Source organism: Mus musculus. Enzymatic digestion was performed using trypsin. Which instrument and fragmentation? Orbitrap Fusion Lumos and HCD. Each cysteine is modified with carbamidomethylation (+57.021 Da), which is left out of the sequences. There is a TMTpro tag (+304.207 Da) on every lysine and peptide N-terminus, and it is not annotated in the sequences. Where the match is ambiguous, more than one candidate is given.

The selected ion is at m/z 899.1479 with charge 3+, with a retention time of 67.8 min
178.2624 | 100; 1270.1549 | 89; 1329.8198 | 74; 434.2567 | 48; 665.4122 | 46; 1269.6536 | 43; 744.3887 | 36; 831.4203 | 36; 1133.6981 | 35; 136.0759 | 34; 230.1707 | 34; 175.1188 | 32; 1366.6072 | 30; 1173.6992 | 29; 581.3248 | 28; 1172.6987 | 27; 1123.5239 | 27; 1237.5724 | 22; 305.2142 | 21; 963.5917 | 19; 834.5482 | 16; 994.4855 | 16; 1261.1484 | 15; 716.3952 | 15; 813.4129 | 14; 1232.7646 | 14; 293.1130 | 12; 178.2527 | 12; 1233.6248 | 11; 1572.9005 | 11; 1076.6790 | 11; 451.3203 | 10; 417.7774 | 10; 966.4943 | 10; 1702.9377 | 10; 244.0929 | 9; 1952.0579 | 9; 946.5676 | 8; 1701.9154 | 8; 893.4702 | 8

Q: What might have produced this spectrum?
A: EFYSYENEPVGIENLKR
Confidence in the match: 0.99

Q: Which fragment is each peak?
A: {"136.0759": "Imm-Y", "175.1188": "y1+", "244.0929": "internal EN", "293.1130": "internal YE", "305.2142": "intact tag", "417.7774": "y4++", "434.2567": "b1+", "581.3248": "b2+", "665.4122": "y9++", "716.3952": "a3+", "744.3887": "b3+", "813.4129": "b4-H2O+", "831.4203": "b4+", "834.5482": "y4+", "893.4702": "parent-NH3+++", "946.5676": "y5-NH3+", "963.5917": "y5+", "966.4943": "a5+", "994.4855": "b5+", "1076.6790": "y6+", "1123.5239": "b6+", "1133.6981": "y7+", "1232.7646": "y8+", "1237.5724": "b7+", "1261.1484": "b16++", "1329.8198": "y9+", "1366.6072": "b8+", "1572.9005": "y11+"}